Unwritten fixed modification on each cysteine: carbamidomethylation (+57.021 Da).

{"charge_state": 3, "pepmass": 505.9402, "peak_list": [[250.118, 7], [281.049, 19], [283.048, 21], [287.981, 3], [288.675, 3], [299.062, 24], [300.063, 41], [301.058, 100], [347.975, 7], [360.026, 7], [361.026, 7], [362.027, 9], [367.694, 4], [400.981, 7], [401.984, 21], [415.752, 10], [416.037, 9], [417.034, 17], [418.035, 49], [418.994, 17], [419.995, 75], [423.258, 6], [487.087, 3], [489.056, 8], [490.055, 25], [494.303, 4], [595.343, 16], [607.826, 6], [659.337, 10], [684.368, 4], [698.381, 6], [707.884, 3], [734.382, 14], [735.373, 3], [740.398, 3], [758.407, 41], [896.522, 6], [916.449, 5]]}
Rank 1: TSLKDNVYTAYLK
Chance of being right: 90%
Modifications: none
Formula: C69H110N16O22
Monoisotopic mass: 1514.7981 Da
Precursor mass error: +0.5 ppm
Bond coverage: 7 of 12
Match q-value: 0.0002
Organism: Flavobacterium johnsoniae
Assignments:
- 423.26: y3
- 494.30: y4
- 595.34: y5
- 607.83: y10++
- 659.34: b6
- 707.88: y12++
- 740.40: b7-H2O
- 758.41: b7

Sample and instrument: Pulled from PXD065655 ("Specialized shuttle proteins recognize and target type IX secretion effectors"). The sample was sourced from Flavobacterium johnsoniae. Sample details: strain: CJ1827 (streptomycin-resistant derivative of ATCC 17061); material: cell lysate; medium: Casitone Yeast Extract (CYE); extract: anti-GFP co-immunoprecipitation after DSSO cross-linking. Digestion enzyme: trypsin. Spectra were acquired on Q Exactive Plus. The peak lists were processed by MaxQuant, which moves fragments of known charge to their 1+ m/z.